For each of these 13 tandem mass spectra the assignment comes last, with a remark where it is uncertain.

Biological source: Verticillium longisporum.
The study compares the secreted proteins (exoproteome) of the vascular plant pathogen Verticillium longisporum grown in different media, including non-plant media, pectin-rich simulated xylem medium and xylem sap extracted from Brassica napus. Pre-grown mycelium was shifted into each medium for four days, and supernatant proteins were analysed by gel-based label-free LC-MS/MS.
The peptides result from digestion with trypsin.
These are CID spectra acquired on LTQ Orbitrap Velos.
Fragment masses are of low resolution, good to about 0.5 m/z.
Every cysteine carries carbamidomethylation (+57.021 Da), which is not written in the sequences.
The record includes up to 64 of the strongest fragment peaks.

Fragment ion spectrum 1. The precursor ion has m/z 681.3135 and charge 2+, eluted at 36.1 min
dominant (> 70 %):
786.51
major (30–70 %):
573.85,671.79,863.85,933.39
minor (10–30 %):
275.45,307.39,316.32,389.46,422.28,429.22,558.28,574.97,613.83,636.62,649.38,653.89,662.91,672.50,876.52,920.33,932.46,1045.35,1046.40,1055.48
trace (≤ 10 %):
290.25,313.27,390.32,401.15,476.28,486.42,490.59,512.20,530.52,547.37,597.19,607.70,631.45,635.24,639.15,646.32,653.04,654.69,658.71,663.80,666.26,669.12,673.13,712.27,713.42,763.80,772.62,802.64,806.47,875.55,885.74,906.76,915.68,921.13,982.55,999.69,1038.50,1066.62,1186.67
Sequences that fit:
1. APFIGYYQN[+0.9840]CK (95%)
Mods: deamidation on N9; Monoisotopic mass: 1360.6122 Da; Explained intensity: 26%; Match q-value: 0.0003
Annotated peaks:
- 290.25: y(2)-NH3
- 307.39: y(2)
- 316.32: b(3)
- 401.15: a(4)
- 422.28: y(3)
- 429.22: b(4)
- 486.42: b(5)
- 631.45: b(6)-H2O
- 649.38: b(6)
- 672.50: parent-H2O++
- 713.42: y(5)
- 876.52: y(6)
- 933.39: y(7)
- 1038.50: b(9)-NH3
- 1046.40: y(8)
- 1055.48: b(9)

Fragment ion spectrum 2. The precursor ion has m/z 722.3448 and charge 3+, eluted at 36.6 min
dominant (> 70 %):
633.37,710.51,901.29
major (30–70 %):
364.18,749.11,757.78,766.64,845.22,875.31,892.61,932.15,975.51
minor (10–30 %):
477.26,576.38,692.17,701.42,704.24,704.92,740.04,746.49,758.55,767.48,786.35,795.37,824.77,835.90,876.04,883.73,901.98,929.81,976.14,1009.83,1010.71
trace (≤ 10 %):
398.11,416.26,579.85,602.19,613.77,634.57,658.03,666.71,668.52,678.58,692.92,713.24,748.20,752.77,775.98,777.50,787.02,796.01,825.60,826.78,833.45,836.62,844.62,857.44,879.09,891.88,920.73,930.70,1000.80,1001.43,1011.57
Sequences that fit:
1. GSASITPHDQ[+0.9840]YSSSIGVLGCK (90%)
Mods: deamidation on Q10; Monoisotopic mass: 2164.0106 Da; Explained intensity: 62%; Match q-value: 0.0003
Annotated peaks:
- 364.18: y(3)
- 416.26: b(5)
- 477.26: y(4)
- 576.38: y(5)
- 579.85: b(11)++
- 633.37: y(6)
- 634.57: y(6) M+1
- 666.71: b(13)++
- 701.42: b(14)-H2O++
- 710.51: b(14)++
- 746.49: y(7)
- 766.64: b(15)++
- 786.35: b(16)-H2O++
- 795.37: b(16)++
- 824.77: y(15)++
- 833.45: y(8)
- 835.90: b(17)-H2O++
- 845.22: b(17)++
- 875.31: y(16)++
- 892.61: b(18)-H2O++
- 901.29: b(18)++
- 929.81: b(19)++
- 932.15: y(17)++
- 975.51: y(18)++
- 1009.83: b(20)++

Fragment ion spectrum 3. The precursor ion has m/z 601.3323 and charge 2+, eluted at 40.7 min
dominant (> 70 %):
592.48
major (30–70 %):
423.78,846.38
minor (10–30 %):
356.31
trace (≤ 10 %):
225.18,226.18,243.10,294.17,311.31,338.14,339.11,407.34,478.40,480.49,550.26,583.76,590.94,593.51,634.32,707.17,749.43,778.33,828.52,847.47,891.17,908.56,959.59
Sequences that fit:
1. QNLPN[+0.9840]GVAIFK (99%)
Mods: deamidation on N5; Monoisotopic mass: 1200.6503 Da; Explained intensity: 92%; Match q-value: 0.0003
Annotated peaks:
- 243.10: b(2)
- 294.17: y(2)
- 338.14: b(3)-H2O
- 339.11: b(3)-NH3
- 356.31: b(3)
- 407.34: y(3)
- 423.78: y(8)++
- 478.40: y(4)
- 480.49: y(9)++
- 592.48: parent-H2O++
- 634.32: y(6)
- 749.43: y(7)
- 846.38: y(8)
- 847.47: y(8) M+1
- 908.56: b(9)
- 959.59: y(9)

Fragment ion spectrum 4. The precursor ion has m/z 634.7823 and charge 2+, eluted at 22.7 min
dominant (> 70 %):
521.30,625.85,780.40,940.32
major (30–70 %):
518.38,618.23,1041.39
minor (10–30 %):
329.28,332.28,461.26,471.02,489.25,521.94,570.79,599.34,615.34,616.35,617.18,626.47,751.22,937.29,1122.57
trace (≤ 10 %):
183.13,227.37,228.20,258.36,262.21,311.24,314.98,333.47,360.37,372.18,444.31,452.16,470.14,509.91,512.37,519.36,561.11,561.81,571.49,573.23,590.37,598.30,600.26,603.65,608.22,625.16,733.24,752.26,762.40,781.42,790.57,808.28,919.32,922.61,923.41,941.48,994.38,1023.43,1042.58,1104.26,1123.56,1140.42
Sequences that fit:
1. AGVTCFN[+0.9840]GEGQK (99%)
Mods: deamidation on N7; Monoisotopic mass: 1267.5503 Da; Explained intensity: 85%; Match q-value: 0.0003
Annotated peaks:
- 228.20: b(3)
- 311.24: b(4)-H2O
- 329.28: b(4)
- 332.28: y(3)
- 444.31: y(4)-NH3
- 461.26: y(4)
- 471.02: y(8)++ or b(5)-H2O
- 489.25: b(5)
- 518.38: y(5)
- 519.36: y(5) M+1
- 521.30: y(9)++
- 570.79: y(10)++
- 599.34: y(11)++
- 615.34: y(6)-H2O
- 616.35: y(6)-NH3
- 618.23: b(6)-H2O
- 625.85: parent-H2O++
- 733.24: b(7)-H2O
- 751.22: b(7)
- 752.26: b(7) M+1
- 762.40: y(7)-H2O
- 780.40: y(7)
- 781.42: y(7) M+1
- 808.28: b(8)
- 919.32: b(9)-H2O
- 937.29: b(9)
- 940.32: y(8)
- 941.48: y(8) M+1
- 994.38: b(10)
- 1023.43: y(9)-H2O
- 1041.39: y(9)
- 1042.58: y(9) M+1
- 1122.57: b(11)
- 1140.42: y(10)

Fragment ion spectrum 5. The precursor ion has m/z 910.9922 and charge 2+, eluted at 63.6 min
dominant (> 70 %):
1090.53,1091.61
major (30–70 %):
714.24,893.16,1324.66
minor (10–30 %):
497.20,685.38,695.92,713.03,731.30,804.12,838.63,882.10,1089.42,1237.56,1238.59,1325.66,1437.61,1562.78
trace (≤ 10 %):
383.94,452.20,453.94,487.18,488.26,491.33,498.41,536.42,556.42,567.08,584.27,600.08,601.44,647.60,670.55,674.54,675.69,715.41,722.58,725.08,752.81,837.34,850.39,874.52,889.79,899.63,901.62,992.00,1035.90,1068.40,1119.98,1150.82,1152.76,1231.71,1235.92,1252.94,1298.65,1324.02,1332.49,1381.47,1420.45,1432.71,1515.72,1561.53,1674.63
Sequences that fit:
1. GNVLISFPFGN[+0.9840]AITELK (90%)
Mods: deamidation on N11; Monoisotopic mass: 1819.9720 Da; Explained intensity: 47%; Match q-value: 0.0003
Annotated peaks:
- 497.20: b(5)
- 584.27: b(6)
- 714.24: b(7)-NH3
- 715.41: b(7)-NH3 M+1
- 731.30: b(7)
- 1090.53: y(10)
- 1091.61: y(10) M+1
- 1237.56: y(11)
- 1238.59: y(11) M+1
- 1324.66: y(12)
- 1325.66: y(12) M+1
- 1432.71: b(14)
- 1437.61: y(13)

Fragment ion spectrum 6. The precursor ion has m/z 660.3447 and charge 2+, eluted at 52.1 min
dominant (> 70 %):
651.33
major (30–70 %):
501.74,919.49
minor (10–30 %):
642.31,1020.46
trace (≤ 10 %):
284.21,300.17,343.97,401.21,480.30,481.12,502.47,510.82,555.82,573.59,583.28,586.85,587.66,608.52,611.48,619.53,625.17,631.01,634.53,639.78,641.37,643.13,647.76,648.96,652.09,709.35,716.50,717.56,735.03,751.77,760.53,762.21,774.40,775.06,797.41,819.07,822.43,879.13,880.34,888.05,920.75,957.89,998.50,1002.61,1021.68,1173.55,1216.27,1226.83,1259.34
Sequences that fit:
1. LWTPLTWM[+15.9949]AGK (95%)
Mods: oxidation on M8; Monoisotopic mass: 1318.6744 Da; Explained intensity: 74%; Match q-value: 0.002
Annotated peaks:
- 300.17: b(2)
- 401.21: b(3)
- 501.74: y(9)-H2O++
- 510.82: y(9)++
- 611.48: b(5)
- 651.33: parent-H2O++
- 709.35: y(6)
- 822.43: y(7)
- 919.49: y(8)
- 1020.46: y(9)

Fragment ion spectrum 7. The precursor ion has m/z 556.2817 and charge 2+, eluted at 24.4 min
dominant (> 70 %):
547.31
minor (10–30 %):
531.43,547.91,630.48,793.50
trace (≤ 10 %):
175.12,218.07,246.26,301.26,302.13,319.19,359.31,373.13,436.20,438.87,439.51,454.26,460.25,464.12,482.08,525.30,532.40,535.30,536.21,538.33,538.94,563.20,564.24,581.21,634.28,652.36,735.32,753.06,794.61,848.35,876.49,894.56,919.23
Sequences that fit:
1. CGTYVATIAR (99%)
Mods: only the fixed ones; Monoisotopic mass: 1110.5492 Da; Explained intensity: 84%; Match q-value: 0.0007
Annotated peaks:
- 218.07: b(2)
- 246.26: y(2)
- 301.26: b(3)-H2O
- 319.19: b(3)
- 359.31: y(3)
- 438.87: y(8)-H2O++
- 460.25: y(4)
- 464.12: b(4)-H2O
- 531.43: y(5)
- 532.40: y(5) M+1
- 547.31: parent-H2O++
- 563.20: b(5)-H2O
- 564.24: b(5)-H2O M+1
- 581.21: b(5)
- 630.48: y(6)
- 634.28: b(6)-H2O
- 652.36: b(6)
- 793.50: y(7)
- 794.61: y(7) M+1
- 848.35: b(8)-H2O
- 876.49: y(8)-H2O
- 894.56: y(8)

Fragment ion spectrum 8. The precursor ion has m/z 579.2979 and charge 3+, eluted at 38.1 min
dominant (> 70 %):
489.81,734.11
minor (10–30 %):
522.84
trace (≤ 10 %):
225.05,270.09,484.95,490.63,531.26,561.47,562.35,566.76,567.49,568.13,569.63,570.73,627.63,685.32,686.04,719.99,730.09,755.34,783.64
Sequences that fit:
1. GLVPPAITGM[+15.9949]HN[+0.9840]GDAIR (45%)
2. GLVPPAITGMH[+15.9949]N[+0.9840]GDAIR (5%)
Annotated peaks (best match):
- 489.81: y(14)+++
- 522.84: y(15)+++
- 734.11: y(14)++
- 783.64: y(15)++

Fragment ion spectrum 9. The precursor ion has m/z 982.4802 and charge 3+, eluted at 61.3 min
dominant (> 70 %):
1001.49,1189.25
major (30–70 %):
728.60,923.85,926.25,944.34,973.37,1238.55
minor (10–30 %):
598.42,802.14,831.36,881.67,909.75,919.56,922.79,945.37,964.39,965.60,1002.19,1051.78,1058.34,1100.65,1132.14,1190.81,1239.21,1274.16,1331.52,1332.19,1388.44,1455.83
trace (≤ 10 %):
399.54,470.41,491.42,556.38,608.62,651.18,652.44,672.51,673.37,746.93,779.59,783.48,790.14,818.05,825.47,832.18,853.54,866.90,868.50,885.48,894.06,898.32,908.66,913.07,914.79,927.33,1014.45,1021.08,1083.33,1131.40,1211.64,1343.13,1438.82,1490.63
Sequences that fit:
1. AVIDAVDFLGVNEFPYYEN[+0.9840]DKGNNIK (65%)
2. AVIDAVDFLGVNEFPYYENDKGN[+0.9840]NIK (15%)
3. AVIDAVDFLGVNEFPYYENDKGNN[+0.9840]IK (15%)
Annotated peaks (best match):
- 598.42: y(10)++
- 672.51: b(13)++
- 673.37: y(6)
- 728.60: y(12)++
- 802.14: y(13)++
- 831.36: b(8)
- 832.18: b(8) M+1
- 866.90: y(14)++ or b(16)-H2O++
- 885.48: y(8)-H2O
- 923.85: y(15)++
- 926.25: y(24)+++ or b(9)-H2O
- 944.34: b(9)
- 945.37: b(9) M+1
- 973.37: y(16)++
- 1001.49: b(10) or y(17)++
- 1014.45: y(9)-H2O
- 1058.34: y(18)++
- 1100.65: b(11)
- 1131.40: y(19)++
- 1189.25: y(20)++
- 1238.55: y(21)++
- 1274.16: y(22)++
- 1331.52: y(23)++
- 1388.44: y(24)++
- 1455.83: y(12)
- 1490.63: b(14)

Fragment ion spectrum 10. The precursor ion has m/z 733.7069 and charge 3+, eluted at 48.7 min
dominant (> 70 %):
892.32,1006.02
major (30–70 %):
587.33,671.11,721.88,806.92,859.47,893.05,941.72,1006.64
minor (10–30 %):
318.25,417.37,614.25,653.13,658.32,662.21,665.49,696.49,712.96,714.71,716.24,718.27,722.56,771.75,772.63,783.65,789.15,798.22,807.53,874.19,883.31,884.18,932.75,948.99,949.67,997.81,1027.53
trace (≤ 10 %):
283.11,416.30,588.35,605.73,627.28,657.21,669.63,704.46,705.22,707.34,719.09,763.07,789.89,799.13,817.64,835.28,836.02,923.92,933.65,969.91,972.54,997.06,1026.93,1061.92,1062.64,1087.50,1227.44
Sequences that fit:
1. STNIW[+31.9898]IDHLDLSNAGIVGNK (85%)
Mods: dioxidation on W5; Monoisotopic mass: 2198.0968 Da; Explained intensity: 51%; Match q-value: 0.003
Annotated peaks:
- 318.25: y(3)
- 416.30: b(4)
- 417.37: y(4)
- 587.33: y(6)
- 588.35: y(6) M+1
- 614.25: b(10)++
- 658.32: y(7)
- 669.63: y(13)++
- 671.11: b(11)++ or y(18)+++
- 714.71: b(12)++
- 771.75: b(13)++
- 772.63: y(8)
- 783.65: y(15)++
- 806.92: b(14)++
- 835.28: b(15)++
- 859.47: y(9)
- 892.32: y(16)++ or b(16)++
- 941.72: b(17)++
- 948.99: y(17)++
- 969.91: b(18)++
- 972.54: y(10)
- 997.06: y(18)-H2O++
- 1006.02: y(18)++
- 1026.93: b(19)++
- 1087.50: y(11)
- 1227.44: b(10)

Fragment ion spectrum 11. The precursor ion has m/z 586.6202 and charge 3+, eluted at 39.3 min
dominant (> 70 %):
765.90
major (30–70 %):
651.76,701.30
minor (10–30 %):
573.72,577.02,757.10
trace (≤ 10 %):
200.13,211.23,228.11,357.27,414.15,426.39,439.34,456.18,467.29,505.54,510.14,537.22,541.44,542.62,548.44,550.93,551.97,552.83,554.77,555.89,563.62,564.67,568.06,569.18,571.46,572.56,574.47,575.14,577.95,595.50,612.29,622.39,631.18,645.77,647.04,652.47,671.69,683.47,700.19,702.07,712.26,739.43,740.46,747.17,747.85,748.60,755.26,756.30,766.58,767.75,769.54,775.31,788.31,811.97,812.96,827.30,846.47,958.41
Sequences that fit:
1. NLEVLN[+0.9840]DIAYAN[+0.9840]GGHR (80%)
Annotated peaks:
- 200.13: a(2)
- 228.11: b(2)
- 357.27: b(3)
- 456.18: b(4)
- 564.67: b(10)-H2O++
- 569.18: b(5)
- 573.72: b(10)++
- 612.29: y(6)
- 651.76: y(12)++
- 701.30: y(13)++
- 765.90: y(14)++
- 775.31: y(7)
- 846.47: y(8)

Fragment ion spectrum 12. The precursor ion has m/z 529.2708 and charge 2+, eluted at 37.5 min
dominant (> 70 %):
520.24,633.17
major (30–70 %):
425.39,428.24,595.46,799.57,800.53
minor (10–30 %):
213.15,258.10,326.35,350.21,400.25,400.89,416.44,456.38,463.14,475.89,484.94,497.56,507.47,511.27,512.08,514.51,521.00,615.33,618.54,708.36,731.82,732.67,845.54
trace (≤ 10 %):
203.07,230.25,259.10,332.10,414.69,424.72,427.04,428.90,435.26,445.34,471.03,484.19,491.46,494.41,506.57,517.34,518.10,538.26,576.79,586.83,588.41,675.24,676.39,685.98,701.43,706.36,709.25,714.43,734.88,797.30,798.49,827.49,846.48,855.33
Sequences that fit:
1. SDM[+15.9949]LGIVIGH (99%)
Mods: oxidation on M3; Monoisotopic mass: 1056.5274 Da; Explained intensity: 43%; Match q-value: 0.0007
Annotated peaks:
- 203.07: b(2)
- 213.15: y(2)
- 326.35: y(3)
- 332.10: b(3)-H2O
- 350.21: b(3)
- 425.39: y(4)
- 428.24: y(8)++
- 435.26: a(4)
- 445.34: b(4)-H2O
- 463.14: b(4)
- 538.26: y(5)
- 595.46: y(6)
- 615.33: b(6)-H2O
- 633.17: b(6)
- 708.36: y(7)
- 709.25: y(7) M+1
- 714.43: b(7)-H2O
- 827.49: b(8)-H2O
- 845.54: b(8)
- 846.48: b(8) M+1

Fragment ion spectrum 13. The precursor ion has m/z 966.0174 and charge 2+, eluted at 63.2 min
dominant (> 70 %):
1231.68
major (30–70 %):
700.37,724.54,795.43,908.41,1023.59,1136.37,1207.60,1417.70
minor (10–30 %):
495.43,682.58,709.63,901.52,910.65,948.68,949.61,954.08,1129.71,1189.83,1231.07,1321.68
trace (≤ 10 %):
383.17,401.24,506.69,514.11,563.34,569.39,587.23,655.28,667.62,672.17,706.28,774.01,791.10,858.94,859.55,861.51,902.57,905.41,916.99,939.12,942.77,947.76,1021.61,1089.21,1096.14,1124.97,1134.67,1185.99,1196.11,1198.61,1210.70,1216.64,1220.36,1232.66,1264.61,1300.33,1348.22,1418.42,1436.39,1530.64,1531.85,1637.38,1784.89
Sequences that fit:
1. ITGEIWPLILAGGN[+0.9840]SNFK (85%)
2. ITGEIWPLILAGGNSN[+0.9840]FK (10%)
Mods: deamidation on N14; Monoisotopic mass: 1930.0200 Da; Explained intensity: 65%; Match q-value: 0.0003
Annotated peaks (best match):
- 383.17: b(4)-H2O
- 401.24: b(4)
- 495.43: y(4)
- 514.11: b(5)
- 682.58: b(6)-H2O
- 700.37: b(6)
- 706.28: y(7)-H2O
- 709.63: y(13)++
- 724.54: y(7)
- 795.43: y(8)
- 858.94: y(16)++
- 908.41: y(9)
- 910.65: b(8)
- 1021.61: y(10)
- 1023.59: b(9)
- 1134.67: y(11)
- 1189.83: b(11)-H2O
- 1207.60: b(11)
- 1231.68: y(12)
- 1232.66: y(12) M+1
- 1264.61: b(12)
- 1321.68: b(13)
- 1417.70: y(13)
- 1530.64: y(14)
- 1784.89: b(17)